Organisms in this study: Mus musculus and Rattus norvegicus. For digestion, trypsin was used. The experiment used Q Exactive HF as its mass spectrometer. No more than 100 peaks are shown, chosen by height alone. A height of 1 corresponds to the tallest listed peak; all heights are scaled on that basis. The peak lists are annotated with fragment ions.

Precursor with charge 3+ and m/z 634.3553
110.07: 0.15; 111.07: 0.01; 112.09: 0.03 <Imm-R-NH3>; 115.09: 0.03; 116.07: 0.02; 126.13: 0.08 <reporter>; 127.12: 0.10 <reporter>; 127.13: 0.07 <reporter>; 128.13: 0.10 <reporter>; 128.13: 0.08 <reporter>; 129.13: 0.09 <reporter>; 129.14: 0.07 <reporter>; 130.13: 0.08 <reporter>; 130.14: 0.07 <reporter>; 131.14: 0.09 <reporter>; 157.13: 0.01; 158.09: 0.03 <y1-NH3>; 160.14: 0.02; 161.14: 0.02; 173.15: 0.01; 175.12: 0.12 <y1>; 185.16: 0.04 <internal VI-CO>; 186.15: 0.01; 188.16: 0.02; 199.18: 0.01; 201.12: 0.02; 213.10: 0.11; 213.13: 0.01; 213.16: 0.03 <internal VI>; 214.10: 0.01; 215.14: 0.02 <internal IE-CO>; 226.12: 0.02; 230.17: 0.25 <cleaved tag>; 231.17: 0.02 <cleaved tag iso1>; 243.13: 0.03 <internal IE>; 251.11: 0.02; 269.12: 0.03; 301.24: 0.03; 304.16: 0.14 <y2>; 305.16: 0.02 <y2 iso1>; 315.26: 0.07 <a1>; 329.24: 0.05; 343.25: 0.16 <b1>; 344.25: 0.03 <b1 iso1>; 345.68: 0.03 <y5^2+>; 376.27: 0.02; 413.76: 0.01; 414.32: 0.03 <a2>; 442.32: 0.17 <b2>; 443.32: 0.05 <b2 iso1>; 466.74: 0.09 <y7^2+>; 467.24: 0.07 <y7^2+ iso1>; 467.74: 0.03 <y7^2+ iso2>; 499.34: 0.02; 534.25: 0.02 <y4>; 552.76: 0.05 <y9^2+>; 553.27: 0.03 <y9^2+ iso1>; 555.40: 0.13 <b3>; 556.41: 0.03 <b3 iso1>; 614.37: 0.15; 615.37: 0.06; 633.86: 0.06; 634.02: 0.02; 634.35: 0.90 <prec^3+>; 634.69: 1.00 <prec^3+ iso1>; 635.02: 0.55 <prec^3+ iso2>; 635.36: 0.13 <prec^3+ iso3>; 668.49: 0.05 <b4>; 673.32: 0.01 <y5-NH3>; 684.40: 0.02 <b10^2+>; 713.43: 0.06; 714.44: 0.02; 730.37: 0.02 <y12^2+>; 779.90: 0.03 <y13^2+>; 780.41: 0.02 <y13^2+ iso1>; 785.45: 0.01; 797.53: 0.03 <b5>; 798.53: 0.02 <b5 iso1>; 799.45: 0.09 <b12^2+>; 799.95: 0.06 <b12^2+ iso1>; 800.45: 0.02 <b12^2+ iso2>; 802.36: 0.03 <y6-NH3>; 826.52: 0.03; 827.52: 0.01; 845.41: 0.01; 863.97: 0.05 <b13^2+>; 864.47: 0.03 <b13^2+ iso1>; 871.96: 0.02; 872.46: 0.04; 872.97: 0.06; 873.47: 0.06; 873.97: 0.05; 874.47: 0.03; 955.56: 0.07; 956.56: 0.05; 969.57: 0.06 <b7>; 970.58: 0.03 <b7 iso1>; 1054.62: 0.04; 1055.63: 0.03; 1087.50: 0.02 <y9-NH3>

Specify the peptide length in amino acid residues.
Residue count: 14.

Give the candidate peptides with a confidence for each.
[TMT6plex]-LVIIEGDLERTEER
P(correct): 99%
Close rivals: none